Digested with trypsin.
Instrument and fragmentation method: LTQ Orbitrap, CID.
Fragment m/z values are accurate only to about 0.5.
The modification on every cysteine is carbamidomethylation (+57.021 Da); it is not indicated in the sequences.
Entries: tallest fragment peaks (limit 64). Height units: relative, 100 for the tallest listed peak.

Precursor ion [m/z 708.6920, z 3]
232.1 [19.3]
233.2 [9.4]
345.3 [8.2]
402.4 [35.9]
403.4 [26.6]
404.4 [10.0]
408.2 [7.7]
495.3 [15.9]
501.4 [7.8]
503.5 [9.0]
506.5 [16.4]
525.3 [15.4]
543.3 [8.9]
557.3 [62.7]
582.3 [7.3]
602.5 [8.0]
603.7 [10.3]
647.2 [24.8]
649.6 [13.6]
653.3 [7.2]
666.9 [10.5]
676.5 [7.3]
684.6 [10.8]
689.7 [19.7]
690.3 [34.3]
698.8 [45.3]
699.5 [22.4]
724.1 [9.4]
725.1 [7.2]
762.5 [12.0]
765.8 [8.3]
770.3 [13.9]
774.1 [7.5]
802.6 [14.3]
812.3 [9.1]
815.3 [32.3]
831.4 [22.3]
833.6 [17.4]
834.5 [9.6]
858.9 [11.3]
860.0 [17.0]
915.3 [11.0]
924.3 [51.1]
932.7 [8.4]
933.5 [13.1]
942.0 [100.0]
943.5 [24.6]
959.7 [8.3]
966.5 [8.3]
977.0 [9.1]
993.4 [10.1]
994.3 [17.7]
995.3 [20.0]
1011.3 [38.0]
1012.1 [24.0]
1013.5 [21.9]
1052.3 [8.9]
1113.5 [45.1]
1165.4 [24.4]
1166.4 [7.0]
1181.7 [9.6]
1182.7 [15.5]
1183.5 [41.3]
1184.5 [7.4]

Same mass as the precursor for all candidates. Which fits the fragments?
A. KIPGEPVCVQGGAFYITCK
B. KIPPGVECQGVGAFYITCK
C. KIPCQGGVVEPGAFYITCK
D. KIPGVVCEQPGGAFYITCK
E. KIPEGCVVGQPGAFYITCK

D, namely KIPGVVCEQPGGAFYITCK. A count of matched b and y ions gives 10 for A, 9 for B, 9 for C, 16 for D and 11 for E.

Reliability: 99%
Ion assignments: [(408.2, "y3"), (831.4, "y6"), (1113.5, "y10"), (557.3, "y10++"), (765.8, "y13++"), (815.3, "y14++"), (942.0, "y17++"), (495.3, "b5"), (1011.3, "b9"), (506.5, "b9++"), (1165.4, "b11"), (647.2, "b13++"), (802.6, "b15++"), (858.9, "b16++"), (1166.4, "b11 13C")]